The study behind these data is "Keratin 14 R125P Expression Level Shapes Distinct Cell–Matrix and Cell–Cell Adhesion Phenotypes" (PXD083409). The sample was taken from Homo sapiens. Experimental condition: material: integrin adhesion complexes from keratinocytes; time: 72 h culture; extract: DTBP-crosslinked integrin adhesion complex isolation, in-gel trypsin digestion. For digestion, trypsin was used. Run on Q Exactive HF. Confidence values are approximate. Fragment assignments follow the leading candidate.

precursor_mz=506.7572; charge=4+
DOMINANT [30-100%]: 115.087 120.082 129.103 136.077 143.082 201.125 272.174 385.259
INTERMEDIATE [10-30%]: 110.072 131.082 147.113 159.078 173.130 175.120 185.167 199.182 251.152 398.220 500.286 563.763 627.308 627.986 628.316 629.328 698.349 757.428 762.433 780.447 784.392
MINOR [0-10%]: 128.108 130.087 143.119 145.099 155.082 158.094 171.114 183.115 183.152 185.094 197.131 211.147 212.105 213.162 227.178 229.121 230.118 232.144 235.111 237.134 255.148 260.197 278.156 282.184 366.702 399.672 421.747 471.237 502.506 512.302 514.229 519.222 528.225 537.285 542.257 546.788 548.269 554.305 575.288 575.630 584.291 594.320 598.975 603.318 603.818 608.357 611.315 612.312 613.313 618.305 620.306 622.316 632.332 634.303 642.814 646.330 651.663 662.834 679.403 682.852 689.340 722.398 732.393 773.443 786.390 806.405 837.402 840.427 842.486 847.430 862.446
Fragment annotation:
115.087 a2
272.174 y2
385.259 y3
143.082 b2
175.120 y1
500.286 y4
629.328 y5
628.316 y17+++ isotope
757.428 y6
698.349 b14++
627.986 y17+++
212.105 b3-H2O
598.975 y16+++
651.663 y18+++
255.148 y2-NH3
230.118 b3
689.340 b14-H2O++
611.315 y5-H2O
158.094 y1-NH3
502.506 precursor-NH3++++
471.237 y17++++
575.288 y15+++
Best hit: AASASESALQTVIKEDLPR and a calcium ion in place of two protons (+37.947 Da), position not fixed by the fragments, 90%
Protein's organism: Homo sapiens; Observed mass: 2023.000 Da